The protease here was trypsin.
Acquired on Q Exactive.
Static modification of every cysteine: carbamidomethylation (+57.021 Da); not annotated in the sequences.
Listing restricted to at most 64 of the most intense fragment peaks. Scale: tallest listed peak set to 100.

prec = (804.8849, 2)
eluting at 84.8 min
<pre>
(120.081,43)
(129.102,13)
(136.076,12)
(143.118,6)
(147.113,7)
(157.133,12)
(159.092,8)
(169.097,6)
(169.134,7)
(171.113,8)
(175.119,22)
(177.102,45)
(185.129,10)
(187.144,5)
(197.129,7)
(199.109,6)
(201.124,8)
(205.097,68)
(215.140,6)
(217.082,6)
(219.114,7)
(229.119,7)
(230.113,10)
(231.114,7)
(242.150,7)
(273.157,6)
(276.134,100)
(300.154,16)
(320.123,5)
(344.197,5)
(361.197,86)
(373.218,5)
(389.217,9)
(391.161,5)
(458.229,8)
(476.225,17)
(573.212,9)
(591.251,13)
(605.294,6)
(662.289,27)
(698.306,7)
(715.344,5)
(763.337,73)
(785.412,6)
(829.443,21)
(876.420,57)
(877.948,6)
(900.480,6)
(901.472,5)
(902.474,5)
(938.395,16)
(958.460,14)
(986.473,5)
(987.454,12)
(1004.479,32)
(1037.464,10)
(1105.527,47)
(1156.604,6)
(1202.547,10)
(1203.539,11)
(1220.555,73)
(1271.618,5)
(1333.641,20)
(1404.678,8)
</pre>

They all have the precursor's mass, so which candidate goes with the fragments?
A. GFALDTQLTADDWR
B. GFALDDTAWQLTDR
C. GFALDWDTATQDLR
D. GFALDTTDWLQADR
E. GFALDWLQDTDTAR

A - GFALDTQLTADDWR. Compare the matched b and y ions: 16 for A, 8 for B, 8 for C, 10 for D and 8 for E.

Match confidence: 0.99
Interpreted peaks: Imm-F 120.081, AL-28 internal 157.133, Imm-W 159.092, y1 175.119, a2 177.102, AL internal 185.129, LT-28 internal 187.144, LT-18 internal 197.129, LD-28 internal 201.124, b2 205.097, LT internal 215.140, DT internal 217.082, FA internal 219.114, LD internal 229.119, TQ internal 230.113, QL internal 242.150, b3 276.134, ALD internal 300.154, y2 361.197, b4 389.217, y3 476.225, y4 591.251, b6 605.294, y5 662.289, b7-18 715.344, y6 763.337, y7 876.420, y8-18 986.473, y8-17 987.454, y8 1004.479, y9 1105.527, y10-18 1202.547, y10 1220.555, y11 1333.641, y12 1404.678